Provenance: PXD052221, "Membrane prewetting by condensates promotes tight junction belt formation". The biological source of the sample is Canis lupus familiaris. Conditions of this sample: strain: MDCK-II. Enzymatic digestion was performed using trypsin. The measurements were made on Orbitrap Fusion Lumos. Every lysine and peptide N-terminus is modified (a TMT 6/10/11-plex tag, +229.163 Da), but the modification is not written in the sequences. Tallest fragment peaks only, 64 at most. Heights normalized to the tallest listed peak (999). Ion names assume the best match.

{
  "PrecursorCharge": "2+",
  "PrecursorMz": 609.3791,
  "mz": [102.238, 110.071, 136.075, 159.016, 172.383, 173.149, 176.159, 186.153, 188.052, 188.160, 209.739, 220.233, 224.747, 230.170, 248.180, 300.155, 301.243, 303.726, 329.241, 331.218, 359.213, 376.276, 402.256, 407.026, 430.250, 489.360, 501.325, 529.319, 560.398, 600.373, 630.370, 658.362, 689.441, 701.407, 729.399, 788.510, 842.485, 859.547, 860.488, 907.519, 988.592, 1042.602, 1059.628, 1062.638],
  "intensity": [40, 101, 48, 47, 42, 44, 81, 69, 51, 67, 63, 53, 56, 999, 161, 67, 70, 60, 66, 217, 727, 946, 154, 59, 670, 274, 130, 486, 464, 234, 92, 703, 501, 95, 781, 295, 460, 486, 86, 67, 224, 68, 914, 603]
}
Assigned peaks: y1 +K (376.276) | y2 +I (489.360) | y3 +A (560.398) | y4 +E (689.441) | y5 +V (788.510) | y6 +A (859.547) | b1 +E (359.213) | b2 +A (430.250) | b3 +V (529.319) | b4 +E (658.362) | b5 +A (729.399) | b6 +I (842.485) | a1 (331.218) | a2 (402.256) | a3 (501.325) | a4 (630.370) | a5 (701.407) | precursor-H2O++ (600.373) | int AVE (300.155) | cleaved tag (230.170)
ID: EAVEAIK (prob. 0.99)
Formula: C49[13C]8H98N10[15N]2O16 | Theoretical neutral mass: 1216.7433 Da | Precursor mass error: +0.3 ppm | Matched intensity: 74% | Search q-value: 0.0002